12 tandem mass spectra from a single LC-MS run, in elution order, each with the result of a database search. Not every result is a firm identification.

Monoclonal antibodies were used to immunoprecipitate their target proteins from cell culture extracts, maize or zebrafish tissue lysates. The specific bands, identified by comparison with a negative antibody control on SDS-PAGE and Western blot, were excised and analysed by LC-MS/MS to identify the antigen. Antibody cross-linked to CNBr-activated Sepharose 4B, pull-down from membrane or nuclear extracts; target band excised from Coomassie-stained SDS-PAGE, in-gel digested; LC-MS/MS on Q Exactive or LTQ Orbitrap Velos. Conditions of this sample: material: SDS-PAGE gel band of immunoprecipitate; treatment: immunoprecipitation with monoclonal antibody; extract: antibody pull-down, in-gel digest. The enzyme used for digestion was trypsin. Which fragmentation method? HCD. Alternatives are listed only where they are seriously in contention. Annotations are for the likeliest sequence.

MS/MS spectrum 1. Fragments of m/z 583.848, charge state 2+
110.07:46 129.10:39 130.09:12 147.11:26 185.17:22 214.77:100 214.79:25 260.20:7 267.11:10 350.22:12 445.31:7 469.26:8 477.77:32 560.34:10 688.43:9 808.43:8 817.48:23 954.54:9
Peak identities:
147.11,y1
260.20,y2
445.31,y4
560.34,y5
688.43,y6
817.48,y7
954.54,y8
477.77,y8²⁺
350.22,b3
129.10,y1-H2O
130.09,y1-NH3
469.26,y8-NH3²⁺
185.17,a2
267.11,internal HE
110.07,Imm-H
Leading candidate: VIHEKDGKIK (confidence 0.99)

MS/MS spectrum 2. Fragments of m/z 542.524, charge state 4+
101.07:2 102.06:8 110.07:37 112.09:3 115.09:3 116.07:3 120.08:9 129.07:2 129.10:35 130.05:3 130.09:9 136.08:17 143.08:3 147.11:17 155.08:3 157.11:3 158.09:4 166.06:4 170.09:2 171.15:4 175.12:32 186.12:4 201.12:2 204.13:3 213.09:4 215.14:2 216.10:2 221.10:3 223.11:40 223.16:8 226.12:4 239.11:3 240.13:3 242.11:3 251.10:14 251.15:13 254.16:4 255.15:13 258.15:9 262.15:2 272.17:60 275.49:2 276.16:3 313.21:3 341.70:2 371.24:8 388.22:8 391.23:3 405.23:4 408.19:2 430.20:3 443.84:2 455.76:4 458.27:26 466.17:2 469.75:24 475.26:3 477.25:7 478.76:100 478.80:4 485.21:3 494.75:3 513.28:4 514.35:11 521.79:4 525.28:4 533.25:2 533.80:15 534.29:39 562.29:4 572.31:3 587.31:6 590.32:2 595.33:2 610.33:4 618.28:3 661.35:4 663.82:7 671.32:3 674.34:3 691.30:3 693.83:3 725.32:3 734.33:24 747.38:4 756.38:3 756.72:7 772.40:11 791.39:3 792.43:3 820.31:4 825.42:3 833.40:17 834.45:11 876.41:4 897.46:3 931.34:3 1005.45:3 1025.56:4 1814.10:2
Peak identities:
175.12,y1
272.17,y2
371.24,y3
186.12,y3²⁺
458.27,y4
587.31,y5
876.41,y8
1005.45,y9
129.10,b2²⁺
388.22,b10³⁺
747.38,b13²⁺
157.11,y1-H2O
158.09,y1-NH3
254.16,y2-H2O
255.15,y2-NH3
430.20,y8-NH3²⁺
101.07,Imm-Q
102.06,Imm-E
110.07,Imm-H
112.09,Imm-R-NH3
Leading candidate: KKEIQNGNLHESDSESVPR (confidence 0.99)

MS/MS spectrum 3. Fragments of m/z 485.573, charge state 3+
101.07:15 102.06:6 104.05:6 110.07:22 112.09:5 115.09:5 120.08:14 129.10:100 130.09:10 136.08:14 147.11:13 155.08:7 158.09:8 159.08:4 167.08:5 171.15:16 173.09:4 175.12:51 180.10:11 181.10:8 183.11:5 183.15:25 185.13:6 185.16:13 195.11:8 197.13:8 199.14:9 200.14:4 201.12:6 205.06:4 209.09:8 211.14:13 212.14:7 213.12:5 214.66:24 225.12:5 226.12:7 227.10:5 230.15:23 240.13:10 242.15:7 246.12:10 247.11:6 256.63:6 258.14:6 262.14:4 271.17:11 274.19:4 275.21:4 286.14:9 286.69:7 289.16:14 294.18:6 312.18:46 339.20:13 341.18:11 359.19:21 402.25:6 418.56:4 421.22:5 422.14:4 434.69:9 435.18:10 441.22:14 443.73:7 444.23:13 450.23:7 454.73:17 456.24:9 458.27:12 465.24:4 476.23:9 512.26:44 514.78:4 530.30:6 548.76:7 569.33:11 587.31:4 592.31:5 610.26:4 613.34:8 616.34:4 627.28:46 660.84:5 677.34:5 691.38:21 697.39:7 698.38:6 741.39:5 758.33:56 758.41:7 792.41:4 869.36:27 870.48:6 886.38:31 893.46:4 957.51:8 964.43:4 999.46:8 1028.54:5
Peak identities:
175.12,y1
312.18,y2
441.22,y3
512.26,y4
256.63,y4²⁺
627.28,y5
758.33,y6
886.38,y7
999.46,y8
548.76,y9²⁺
230.15,b2
359.19,b3
180.10,b3²⁺
456.24,b4
569.33,b5
697.39,b6
158.09,y1-NH3
610.26,y5-NH3
869.36,y7-NH3
434.69,y7-H2O²⁺
435.18,y7-NH3²⁺
212.14,b2-H2O
213.12,b2-NH3
341.18,b3-H2O
183.15,internal PI-CO
209.09,internal EP-H2O
211.14,internal PI
227.10,internal EP
240.13,internal KE-H2O
242.15,internal IQ
258.14,internal KE
339.20,internal PIQ
101.07,Imm-Q
102.06,Imm-E
104.05,Imm-M
110.07,Imm-H
112.09,Imm-R-NH3
Leading candidate: TKEPIQMDAEHR (confidence 0.99)

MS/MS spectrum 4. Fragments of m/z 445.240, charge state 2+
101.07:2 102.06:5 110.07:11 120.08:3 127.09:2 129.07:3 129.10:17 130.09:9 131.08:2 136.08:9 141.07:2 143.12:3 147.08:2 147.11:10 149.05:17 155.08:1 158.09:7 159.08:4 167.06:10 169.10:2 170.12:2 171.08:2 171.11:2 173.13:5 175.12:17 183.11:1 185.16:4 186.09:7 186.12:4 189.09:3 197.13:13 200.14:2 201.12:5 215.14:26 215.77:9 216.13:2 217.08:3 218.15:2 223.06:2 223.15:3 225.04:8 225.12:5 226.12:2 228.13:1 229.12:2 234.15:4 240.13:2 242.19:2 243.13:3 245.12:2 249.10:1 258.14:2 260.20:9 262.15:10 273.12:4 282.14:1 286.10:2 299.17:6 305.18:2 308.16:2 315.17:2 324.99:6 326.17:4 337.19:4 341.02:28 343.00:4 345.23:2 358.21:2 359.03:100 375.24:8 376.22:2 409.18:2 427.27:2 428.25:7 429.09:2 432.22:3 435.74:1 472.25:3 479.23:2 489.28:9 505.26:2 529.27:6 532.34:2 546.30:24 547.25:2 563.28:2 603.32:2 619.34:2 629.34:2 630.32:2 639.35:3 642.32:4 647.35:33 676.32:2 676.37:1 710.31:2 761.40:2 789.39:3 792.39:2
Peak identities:
175.12,y1
262.15,y2
375.24,y3
489.28,y4
546.30,y5
647.35,y6
243.13,b2
158.09,y1-NH3
245.12,y2-NH3
358.21,y3-NH3
472.25,y4-NH3
529.27,y5-NH3
629.34,y6-H2O
630.32,y6-NH3
315.17,y6-H2O²⁺
225.12,b2-H2O
326.17,b3-H2O
102.06,a1
215.14,a2
273.12,internal TGN
Leading candidate: ELTGNLSR (confidence 0.99)
Probably mixed in: LSSEQFHEAASK, charge 3, m/z 445.22; its peaks: y1 147.11, b2 201.12, y2 234.15, y3 305.18, y4 376.22, y5 505.26, y6 642.32, y7 789.39

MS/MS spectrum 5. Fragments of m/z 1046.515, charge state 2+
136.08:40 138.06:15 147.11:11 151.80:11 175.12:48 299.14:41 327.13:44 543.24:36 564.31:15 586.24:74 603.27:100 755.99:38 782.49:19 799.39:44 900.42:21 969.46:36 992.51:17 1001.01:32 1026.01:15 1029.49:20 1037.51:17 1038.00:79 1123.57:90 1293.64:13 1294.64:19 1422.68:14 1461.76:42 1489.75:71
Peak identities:
175.12,y1
603.27,y5
799.39,y7
1123.57,y10
327.13,b2
969.46,b7
1293.64,b10
1489.75,b12
586.24,y5-NH3
1422.68,y12-NH3
299.14,a2
1461.76,a12
1037.51,prec-H2O²⁺
1038.00,prec-NH3²⁺
136.08,Imm-Y
1294.64,b10 M+1
Leading candidate: YYINVC(cam)RPLNPVPGC(cam)NR (confidence 0.90)

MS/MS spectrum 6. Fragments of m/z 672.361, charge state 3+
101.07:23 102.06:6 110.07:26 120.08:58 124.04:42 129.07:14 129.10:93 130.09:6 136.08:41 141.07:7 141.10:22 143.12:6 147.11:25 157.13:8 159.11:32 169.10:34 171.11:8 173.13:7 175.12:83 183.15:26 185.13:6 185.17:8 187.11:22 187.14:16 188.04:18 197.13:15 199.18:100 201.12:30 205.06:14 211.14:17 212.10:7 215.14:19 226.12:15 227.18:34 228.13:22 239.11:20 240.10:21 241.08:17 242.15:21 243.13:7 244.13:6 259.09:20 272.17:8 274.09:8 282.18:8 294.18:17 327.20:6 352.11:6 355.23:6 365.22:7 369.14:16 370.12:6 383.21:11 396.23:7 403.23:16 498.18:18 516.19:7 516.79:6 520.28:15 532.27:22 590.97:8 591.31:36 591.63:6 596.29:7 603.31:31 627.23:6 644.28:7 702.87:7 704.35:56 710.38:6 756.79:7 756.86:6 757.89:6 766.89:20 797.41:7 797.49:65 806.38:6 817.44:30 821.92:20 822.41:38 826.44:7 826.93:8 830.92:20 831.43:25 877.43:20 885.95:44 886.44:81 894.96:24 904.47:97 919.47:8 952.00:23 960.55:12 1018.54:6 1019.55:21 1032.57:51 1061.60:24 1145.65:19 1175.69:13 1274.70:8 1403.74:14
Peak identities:
175.12,y1
403.23,y3
532.27,y4
603.31,y5
704.35,y6
817.44,y7
904.47,y8
1032.57,y9
516.79,y9²⁺
1145.65,y10
1274.70,y11
1403.74,y12
766.89,y13²⁺
830.92,y14²⁺
894.96,y15²⁺
227.18,b2
355.23,b3
757.89,y13-H2O²⁺
821.92,y14-H2O²⁺
822.41,y14-NH3²⁺
885.95,y15-H2O²⁺
886.44,y15-NH3²⁺
591.31,b10-NH3²⁺
199.18,a2
173.13,internal SL-CO
187.14,internal LT-CO
197.13,internal LT-H2O
201.12,internal SL
215.14,internal LT
241.08,internal EE-H2O
242.15,internal LQ
243.13,internal EI
259.09,internal EE
516.19,internal QEEE
101.07,Imm-Q
102.06,Imm-E
831.43,y14²⁺ M+1
Leading candidate: LLQQEEEIKSLTAEIDR (confidence 0.99)

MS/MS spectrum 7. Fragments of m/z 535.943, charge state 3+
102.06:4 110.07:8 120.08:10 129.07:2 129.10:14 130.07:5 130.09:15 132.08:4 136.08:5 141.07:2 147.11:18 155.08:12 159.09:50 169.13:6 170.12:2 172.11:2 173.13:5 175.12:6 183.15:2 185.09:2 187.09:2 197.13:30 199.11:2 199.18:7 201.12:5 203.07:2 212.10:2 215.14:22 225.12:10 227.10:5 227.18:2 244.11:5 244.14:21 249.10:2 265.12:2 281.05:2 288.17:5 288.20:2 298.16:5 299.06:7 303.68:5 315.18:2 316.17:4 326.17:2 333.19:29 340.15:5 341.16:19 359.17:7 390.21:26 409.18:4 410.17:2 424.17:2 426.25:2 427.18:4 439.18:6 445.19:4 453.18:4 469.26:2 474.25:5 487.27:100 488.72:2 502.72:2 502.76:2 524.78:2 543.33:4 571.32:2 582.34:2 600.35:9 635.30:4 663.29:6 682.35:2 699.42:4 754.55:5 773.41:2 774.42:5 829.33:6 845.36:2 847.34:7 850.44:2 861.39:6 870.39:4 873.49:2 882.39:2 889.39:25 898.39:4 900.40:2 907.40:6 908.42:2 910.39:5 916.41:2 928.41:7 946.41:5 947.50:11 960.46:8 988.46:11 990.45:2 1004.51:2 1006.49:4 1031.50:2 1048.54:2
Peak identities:
147.11,y1
333.19,y2
390.21,y3
487.27,y4
244.14,y4²⁺
600.35,y5
129.10,y1-H2O
130.09,y1-NH3
315.18,y2-H2O
316.17,y2-NH3
469.26,y4-H2O
988.46,b9-H2O
341.16,internal PGW
159.09,Imm-W
Leading candidate: TNLAM(ox)M(ox)KPSLPGWK (confidence 0.75); alternatively TLNAM(ox)M(ox)KPSLPGWK (confidence 0.15)
Two adjacent residues could be the other way round.

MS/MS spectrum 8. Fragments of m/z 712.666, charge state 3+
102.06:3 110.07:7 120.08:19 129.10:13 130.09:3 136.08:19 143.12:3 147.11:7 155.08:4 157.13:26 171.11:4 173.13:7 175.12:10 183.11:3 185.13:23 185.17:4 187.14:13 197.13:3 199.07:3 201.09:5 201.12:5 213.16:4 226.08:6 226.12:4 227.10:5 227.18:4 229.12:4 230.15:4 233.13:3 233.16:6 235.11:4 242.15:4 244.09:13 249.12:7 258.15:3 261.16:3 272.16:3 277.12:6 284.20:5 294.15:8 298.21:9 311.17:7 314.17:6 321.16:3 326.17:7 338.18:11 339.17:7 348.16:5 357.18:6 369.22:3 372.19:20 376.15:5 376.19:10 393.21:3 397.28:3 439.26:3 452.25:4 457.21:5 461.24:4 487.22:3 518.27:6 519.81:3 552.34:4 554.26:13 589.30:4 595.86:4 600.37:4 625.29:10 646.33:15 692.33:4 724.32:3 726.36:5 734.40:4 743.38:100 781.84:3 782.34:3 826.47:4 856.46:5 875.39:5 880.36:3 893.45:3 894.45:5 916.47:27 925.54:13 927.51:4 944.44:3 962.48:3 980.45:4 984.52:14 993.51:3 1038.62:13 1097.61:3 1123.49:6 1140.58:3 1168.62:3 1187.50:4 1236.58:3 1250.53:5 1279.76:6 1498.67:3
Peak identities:
147.11,y1
294.15,y2
457.21,y3
1187.50,y9
724.32,y11²⁺
781.84,y12²⁺
185.13,b2
314.17,b3
461.24,b4
129.10,y1-H2O
130.09,y1-NH3
230.15,y2-CH4SO
277.12,y2-NH3
393.21,y3-CH4SO
1123.49,y9-CH4SO
1236.58,y10-CH4SO
692.33,y11-CH4SO²⁺
1498.67,y12-CH4SO
157.13,a2
102.06,Imm-E
120.08,Imm-F
136.08,Imm-Y
782.34,y12²⁺ M+1
Leading candidate: LAEFIDFLDKNDEEYM(ox)K (confidence 0.99)
Probably mixed in: ENILVSLGAVGEGFHNYHHSFPYDYSASEYR, charge 5, m/z 712.53; its peaks: y1 175.12, b2 244.09, y2 338.18, b3 357.18, y4 554.26, y5 625.29, b8 826.47, y7 875.39, y10 1250.53

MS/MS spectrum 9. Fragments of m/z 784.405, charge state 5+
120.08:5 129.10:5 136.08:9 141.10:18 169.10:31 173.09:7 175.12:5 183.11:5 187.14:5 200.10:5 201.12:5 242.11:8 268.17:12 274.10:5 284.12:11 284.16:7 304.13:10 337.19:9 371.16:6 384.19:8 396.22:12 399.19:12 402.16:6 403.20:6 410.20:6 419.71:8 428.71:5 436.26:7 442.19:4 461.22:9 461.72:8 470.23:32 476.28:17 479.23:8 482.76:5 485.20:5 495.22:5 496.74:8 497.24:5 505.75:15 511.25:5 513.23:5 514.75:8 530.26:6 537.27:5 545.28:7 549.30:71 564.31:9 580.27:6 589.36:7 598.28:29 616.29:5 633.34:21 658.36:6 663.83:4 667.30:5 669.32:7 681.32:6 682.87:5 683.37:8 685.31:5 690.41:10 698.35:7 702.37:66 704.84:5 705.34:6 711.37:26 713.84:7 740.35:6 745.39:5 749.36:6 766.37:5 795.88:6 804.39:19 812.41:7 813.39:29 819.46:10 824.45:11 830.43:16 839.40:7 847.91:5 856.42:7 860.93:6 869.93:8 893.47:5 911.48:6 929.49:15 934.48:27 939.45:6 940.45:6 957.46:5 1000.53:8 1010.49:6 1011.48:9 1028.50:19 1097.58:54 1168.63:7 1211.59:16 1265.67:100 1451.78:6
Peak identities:
702.37,y6
830.43,y7
929.49,y8
1000.53,y9
1097.58,y10
549.30,y10²⁺
1168.63,y11
1265.67,y12
633.34,y12²⁺
682.87,y13²⁺
1451.78,y14
530.26,b5
698.35,b7
856.42,b9
428.71,b9²⁺
957.46,b10
479.23,b10²⁺
1028.50,b11
514.75,b11²⁺
713.84,b15²⁺
749.36,b16²⁺
813.39,b17²⁺
869.93,b18²⁺
129.10,y1-H2O
812.41,y7-H2O
911.48,y8-H2O
824.45,y16-H2O²⁺
120.08,b2-H2O²⁺
513.23,b5-NH3
681.32,b7-NH3
384.19,b8-H2O²⁺
419.71,b9-H2O²⁺
939.45,b10-H2O
470.23,b10-H2O²⁺
1010.49,b11-H2O
1011.48,b11-NH3
505.75,b11-H2O²⁺
669.32,b14-H2O²⁺
704.84,b15-H2O²⁺
705.34,b15-NH3²⁺
740.35,b16-H2O²⁺
804.39,b17-H2O²⁺
860.93,b18-H2O²⁺
141.10,internal PA-CO
169.10,internal PA
173.09,internal AT
183.11,internal IS-H2O
200.10,internal AQ
201.12,internal IS
268.17,internal VPA
274.10,internal GDT
284.16,internal SVP
337.19,internal PAPA
371.16,internal GDTP
396.22,internal PAVQ
399.19,internal APTE
436.26,internal PAPAV
564.31,internal PAPAVQ
598.28,internal PTEAAQ
683.37,y13²⁺ M+1
940.45,b10-H2O M+1
Leading candidate: QKGDTPASATAPTEAAQIISAAGDTLSVPAPAVQPEESLK (confidence 0.90)

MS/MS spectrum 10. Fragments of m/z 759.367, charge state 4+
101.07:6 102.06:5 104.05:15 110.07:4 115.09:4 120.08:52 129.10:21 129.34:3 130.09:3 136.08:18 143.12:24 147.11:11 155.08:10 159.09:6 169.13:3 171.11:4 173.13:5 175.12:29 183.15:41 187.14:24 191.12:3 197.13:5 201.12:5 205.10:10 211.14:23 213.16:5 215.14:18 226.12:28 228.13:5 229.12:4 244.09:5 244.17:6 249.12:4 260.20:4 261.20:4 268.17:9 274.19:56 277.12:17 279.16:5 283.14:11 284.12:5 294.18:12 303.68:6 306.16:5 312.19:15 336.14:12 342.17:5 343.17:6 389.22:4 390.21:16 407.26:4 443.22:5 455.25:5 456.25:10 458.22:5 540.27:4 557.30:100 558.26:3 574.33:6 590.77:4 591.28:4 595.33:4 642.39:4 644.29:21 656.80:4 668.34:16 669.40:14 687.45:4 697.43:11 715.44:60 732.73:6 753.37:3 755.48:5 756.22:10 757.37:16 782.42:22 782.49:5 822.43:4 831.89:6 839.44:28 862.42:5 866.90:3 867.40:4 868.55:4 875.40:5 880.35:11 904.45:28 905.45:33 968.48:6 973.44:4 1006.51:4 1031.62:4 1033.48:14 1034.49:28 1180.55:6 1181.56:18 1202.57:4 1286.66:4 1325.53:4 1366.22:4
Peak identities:
175.12,y1
274.19,y2
389.22,y3
557.30,y5
279.16,y5²⁺
782.42,y7
839.44,y8
968.48,y9
1202.57,y11
171.11,b2
268.17,b3
668.34,y6-NH3
143.12,a2
283.14,internal GPQ
284.12,internal EGP
294.18,internal PIT-H2O
312.19,internal PIT
101.07,Imm-Q
102.06,Imm-E
104.05,Imm-M
120.08,Imm-F
Leading candidate: GLPITITESDIREM(ox)MESFEGPQPADVR (confidence 0.45); alternatively GLPITITESDIREMM(ox)ESFEGPQPADVR (confidence 0.45)
The doubt is over which residue is modified.

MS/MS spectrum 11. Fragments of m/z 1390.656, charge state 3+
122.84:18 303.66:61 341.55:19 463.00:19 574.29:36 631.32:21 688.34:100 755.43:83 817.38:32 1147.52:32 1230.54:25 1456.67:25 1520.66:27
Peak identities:
574.29,y5
631.32,y6
688.34,y7
817.38,y8
1456.67,y14-CH4SO
Leading candidate: QVYGLNFASKEEATTFSNAM(ox)LFALNIM(ox)NSQEGGPSSQR (confidence 0.60)

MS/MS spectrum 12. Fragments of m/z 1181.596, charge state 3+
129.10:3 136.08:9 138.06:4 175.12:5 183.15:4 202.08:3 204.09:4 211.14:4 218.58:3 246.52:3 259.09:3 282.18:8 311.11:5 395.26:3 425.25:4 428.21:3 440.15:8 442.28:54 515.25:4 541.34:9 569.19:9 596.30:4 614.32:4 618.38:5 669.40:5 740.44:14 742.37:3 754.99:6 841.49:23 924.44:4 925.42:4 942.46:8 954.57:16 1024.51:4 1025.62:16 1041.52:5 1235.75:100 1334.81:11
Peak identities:
175.12,y1
442.28,y4
541.34,y5
669.40,y6
740.44,y7
841.49,y8
954.57,y9
1025.62,y10
1235.75,y12
618.38,y12²⁺
1334.81,y13
515.25,b5
614.32,b6
742.37,b7
942.46,b9
1041.52,b10
425.25,y4-NH3
596.30,b6-H2O
924.44,b9-H2O
925.42,b9-NH3
183.15,internal PL-CO
211.14,internal PL
259.09,internal EE
282.18,internal PLA
311.11,internal YM(ox)
395.26,internal PLAL
428.21,internal VQEA
440.15,internal YM(ox)E
569.19,internal YM(ox)EE
136.08,Imm-Y
Leading candidate: AVENTVQEAVGQDEAVYM(ox)EEVPLALTAQVPGLR (confidence 0.90)